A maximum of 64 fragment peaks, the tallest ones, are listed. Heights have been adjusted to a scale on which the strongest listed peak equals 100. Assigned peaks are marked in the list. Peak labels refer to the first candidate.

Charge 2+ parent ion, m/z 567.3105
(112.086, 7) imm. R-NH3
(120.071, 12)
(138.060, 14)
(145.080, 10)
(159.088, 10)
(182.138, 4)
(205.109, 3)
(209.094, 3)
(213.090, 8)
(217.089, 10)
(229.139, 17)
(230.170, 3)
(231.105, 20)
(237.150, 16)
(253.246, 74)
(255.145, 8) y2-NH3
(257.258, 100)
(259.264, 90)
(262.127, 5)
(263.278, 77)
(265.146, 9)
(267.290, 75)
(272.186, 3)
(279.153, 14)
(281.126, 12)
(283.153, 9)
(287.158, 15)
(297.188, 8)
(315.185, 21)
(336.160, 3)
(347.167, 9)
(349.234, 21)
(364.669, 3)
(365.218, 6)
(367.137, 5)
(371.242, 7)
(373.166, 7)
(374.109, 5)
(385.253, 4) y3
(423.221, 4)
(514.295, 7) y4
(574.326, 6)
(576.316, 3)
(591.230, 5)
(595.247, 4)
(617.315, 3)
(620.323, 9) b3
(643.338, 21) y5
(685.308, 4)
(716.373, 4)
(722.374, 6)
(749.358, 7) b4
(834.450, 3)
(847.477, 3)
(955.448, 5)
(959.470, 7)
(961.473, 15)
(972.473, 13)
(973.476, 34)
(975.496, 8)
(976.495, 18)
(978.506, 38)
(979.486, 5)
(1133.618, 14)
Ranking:
- (+304.21)-ADEEIPR (40%)
Measured neutral mass: 1132.606 Da

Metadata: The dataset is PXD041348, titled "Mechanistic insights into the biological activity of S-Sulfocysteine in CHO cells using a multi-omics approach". The sample was taken from Cricetulus griseus. Proteolysis: trypsin. Which instrument? timsTOF Pro.